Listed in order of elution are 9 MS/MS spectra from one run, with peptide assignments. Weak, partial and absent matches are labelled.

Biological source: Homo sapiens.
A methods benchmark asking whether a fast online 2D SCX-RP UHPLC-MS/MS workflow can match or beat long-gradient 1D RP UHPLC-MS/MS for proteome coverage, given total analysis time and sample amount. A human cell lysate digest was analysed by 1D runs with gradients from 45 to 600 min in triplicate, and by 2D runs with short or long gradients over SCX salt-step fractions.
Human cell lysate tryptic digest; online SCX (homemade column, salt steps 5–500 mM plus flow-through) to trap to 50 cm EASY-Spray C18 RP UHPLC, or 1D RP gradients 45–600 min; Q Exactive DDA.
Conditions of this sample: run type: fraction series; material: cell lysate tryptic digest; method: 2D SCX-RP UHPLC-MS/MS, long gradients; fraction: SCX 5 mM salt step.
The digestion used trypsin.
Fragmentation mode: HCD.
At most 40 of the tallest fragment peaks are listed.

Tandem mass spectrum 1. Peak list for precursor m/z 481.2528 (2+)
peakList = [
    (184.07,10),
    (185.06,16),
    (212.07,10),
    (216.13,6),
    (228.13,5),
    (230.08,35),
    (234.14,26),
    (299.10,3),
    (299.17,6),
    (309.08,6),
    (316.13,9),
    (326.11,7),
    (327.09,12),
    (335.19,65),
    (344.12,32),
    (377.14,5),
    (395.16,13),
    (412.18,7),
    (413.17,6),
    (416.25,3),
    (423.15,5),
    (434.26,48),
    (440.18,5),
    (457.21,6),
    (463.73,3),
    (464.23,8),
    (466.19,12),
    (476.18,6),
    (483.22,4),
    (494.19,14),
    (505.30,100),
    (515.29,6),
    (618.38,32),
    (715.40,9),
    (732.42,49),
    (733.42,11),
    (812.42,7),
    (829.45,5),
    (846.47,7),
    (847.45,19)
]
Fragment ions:
505.30	y5
335.19	y3
732.42	y7
434.26	y4
230.08	b2
344.12	b3
618.38	y6
234.14	y2
327.09	b3-17
212.07	b2-18
715.40	y7-17
316.13	a3
326.11	b3-18
846.47	y8
216.13	y2-18
299.17	int. NLA
457.21	b4
829.45	y8-17
440.18	b4-17
228.13	int. NL
416.25	y4-18
Putative peptide: N(deam)NNLAVTSK [60%]; or NN(deam)NLAVTSK [40%]
The peaks do not settle the modification site.

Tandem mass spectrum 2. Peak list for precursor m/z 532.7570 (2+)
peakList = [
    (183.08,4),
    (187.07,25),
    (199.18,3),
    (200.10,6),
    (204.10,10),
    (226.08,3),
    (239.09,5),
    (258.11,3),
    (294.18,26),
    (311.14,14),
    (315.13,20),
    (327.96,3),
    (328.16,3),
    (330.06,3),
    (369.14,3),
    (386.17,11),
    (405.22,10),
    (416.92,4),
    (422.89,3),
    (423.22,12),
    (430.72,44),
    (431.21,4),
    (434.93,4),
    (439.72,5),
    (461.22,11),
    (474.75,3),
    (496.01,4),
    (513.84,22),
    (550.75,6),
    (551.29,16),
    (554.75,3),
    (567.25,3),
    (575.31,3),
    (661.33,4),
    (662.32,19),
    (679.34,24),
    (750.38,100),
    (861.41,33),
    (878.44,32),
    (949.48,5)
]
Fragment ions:
750.38	y6
430.72	y7-18^2+
861.41	y7-17
878.44	y7
294.18	y2
187.07	b2
679.34	y5
315.13	b3
662.32	y5-17
551.29	y4
423.22	y3
386.17	b4
405.22	y3-18
200.10	int. AQ
439.72	y7^2+
949.48	y8
431.21	y7-17^2+
661.33	y5-18
369.14	b4-17
328.16	int. QAQ
258.11	int. QE
Putative peptide: N(deam)AQAQQEFK [99%]
Explained intensity: 79%

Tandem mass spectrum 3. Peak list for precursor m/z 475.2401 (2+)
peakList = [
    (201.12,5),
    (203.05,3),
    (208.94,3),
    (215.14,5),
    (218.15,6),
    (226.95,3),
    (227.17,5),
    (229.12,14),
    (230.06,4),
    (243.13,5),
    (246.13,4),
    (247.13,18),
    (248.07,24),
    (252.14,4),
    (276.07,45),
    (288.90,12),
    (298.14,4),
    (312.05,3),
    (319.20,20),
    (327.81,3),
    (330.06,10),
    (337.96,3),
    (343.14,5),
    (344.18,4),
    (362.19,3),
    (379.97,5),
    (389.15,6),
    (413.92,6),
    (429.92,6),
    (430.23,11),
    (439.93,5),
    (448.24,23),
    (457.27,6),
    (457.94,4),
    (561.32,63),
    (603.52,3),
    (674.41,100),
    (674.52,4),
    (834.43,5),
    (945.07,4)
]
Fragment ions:
674.41	y6
561.32	y5
276.07	b2
248.07	a2
448.24	y4
319.20	y3
430.23	y4-18
389.15	b3
218.15	y2
227.17	int. LL
215.14	int. LE-28
243.13	int. LE
834.43	y7
201.12	y2-17
344.18	int. LET
Putative peptide: N(deam)C(cam)LLETAK [99%]
Explained intensity: 70%

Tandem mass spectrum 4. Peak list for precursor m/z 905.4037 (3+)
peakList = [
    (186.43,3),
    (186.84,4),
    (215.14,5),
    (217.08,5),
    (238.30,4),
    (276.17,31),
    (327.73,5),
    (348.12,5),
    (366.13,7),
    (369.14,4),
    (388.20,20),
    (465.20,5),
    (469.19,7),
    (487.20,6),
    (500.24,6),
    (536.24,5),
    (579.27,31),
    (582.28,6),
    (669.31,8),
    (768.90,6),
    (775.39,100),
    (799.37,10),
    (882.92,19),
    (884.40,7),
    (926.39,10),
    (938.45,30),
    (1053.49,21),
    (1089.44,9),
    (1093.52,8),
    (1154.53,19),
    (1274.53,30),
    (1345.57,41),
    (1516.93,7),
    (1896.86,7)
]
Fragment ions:
775.39	y7
276.17	y2
579.27	y5
938.45	y8
1053.49	y9
388.20	y7^2+
1154.53	y10
669.31	b6-18
884.40	b8-18
469.19	b4-18
500.24	int. PVSTD
582.28	b5-18
487.20	b4
217.08	int. ES
215.14	a2
Putative peptide: EIEDLSQSQSPESETDYPVSTDTR selected as M+1 [55%]; or EIEDLSQSQ(deam)SPESETDYPVSTDTR [25%]; or EIEDLSQ(deam)SQSPESETDYPVSTDTR [10%]

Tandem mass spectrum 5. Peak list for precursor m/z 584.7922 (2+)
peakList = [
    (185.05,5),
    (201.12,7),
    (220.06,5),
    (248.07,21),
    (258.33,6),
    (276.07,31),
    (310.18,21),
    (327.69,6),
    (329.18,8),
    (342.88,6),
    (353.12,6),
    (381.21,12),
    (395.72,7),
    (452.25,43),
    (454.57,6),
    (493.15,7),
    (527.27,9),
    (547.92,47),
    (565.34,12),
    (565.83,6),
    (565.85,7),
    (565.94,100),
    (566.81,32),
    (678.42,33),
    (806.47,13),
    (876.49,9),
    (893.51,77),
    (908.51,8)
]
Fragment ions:
893.51	y8
452.25	y4
678.42	y6
276.07	b2
248.07	a2
310.18	y2
806.47	y7
381.21	y3
565.34	y5
876.49	y8-17
527.27	y9^2+
329.18	int. SQL
Putative peptide: N(deam)C(cam)SQLIAAYK [99%]
Explained intensity: 53%

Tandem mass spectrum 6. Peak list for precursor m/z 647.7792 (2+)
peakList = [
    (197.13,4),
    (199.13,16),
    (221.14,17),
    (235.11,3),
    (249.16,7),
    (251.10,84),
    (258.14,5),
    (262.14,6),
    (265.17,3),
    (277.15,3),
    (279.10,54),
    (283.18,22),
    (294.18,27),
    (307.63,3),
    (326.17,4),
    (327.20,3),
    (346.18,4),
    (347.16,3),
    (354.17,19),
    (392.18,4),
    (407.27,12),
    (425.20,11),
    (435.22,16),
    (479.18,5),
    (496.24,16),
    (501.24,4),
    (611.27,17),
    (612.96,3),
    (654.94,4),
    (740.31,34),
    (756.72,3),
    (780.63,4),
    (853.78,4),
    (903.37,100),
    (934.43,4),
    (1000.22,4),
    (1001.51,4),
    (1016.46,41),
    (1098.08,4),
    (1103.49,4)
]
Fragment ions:
903.37	y7
251.10	a2
279.10	b2
1016.46	y8
740.31	y6
611.27	y5
496.24	y4
425.20	y3
249.16	int. YI-28
262.14	y2
479.18	int. YEDA
392.18	b3
277.15	int. YI
235.11	int. AY
Putative peptide: N(deam)YIYEDAYDK [99%]
Explained intensity: 66%

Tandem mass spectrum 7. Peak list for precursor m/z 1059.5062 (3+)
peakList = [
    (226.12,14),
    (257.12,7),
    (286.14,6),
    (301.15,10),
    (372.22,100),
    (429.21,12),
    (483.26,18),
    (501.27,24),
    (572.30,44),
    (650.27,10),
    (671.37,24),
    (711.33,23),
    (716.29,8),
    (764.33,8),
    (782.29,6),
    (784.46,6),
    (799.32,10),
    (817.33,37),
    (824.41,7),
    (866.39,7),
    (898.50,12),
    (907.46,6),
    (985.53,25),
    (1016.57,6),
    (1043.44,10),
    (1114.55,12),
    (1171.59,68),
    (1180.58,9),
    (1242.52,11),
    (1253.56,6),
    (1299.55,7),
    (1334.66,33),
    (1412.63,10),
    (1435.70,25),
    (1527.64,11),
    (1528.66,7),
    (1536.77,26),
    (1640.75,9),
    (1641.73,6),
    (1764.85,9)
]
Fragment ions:
372.22	y3
1171.59	y11
572.30	y5
817.33	b8
1334.66	y12
1536.77	y14
1435.70	y13
985.53	y9
501.27	y4
671.37	y6
483.26	y4-18
226.12	int. PQ
898.50	y8
429.21	b4
1242.52	b12
1527.64	b15
1412.63	b14
1043.44	b10
799.32	b8-18
301.15	b3
1640.75	b16
1180.58	y22^2+
1764.85	y16
716.29	b7
257.12	int. QQ
1299.55	b13
784.46	y7
286.14	int. GLD
Putative peptide: TAQQN(deam)GDTPEAQGLDITTYGESNLVAEPQK [98%]
Explained intensity: 85%

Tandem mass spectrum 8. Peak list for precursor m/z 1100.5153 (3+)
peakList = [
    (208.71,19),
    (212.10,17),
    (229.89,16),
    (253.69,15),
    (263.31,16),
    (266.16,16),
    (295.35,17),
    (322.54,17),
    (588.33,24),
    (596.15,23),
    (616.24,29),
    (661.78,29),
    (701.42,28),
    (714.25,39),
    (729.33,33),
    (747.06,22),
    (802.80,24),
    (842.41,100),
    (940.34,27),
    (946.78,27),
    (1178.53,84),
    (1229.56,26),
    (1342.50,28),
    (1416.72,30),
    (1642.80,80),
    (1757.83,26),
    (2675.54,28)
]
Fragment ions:
842.41	b8
1178.53	y21^2+
1642.80	y15
714.25	int. PQEEDD
729.33	b7
1416.72	y13
616.24	b6
701.42	y6
1757.83	y16
588.33	y5
212.10	int. PN
Putative peptide: ASDPNMLLTPQEEDDPEGDTEVDVIAEQLK selected as M+1 [90%]
Explained intensity: 58%

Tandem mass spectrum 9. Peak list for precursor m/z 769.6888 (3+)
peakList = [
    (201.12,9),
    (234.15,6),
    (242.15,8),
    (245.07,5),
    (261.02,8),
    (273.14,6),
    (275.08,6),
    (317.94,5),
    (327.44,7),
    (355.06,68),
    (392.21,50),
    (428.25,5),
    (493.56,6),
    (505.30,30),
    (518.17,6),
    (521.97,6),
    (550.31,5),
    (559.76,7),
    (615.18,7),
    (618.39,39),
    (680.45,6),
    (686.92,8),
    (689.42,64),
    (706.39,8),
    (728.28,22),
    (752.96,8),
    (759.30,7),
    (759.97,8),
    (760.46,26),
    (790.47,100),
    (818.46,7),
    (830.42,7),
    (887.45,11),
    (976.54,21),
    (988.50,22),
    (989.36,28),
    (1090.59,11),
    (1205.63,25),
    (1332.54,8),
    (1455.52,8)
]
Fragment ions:
790.47	y8
689.42	y7
392.21	y4
618.39	y6
505.30	y5
989.36	b9
1205.63	y11
728.28	b7-17
976.54	y9
1090.59	y10
201.12	int. IS
615.18	b6-17
518.17	b5
234.15	y2
275.08	int. NC(cam)
245.07	int. ED
Putative peptide: N(deam)GANC(cam)NLEDLDNWTALISASK [75%]; or NGAN(deam)C(cam)NLEDLDNWTALISASK [20%]
The peaks do not settle the modification site.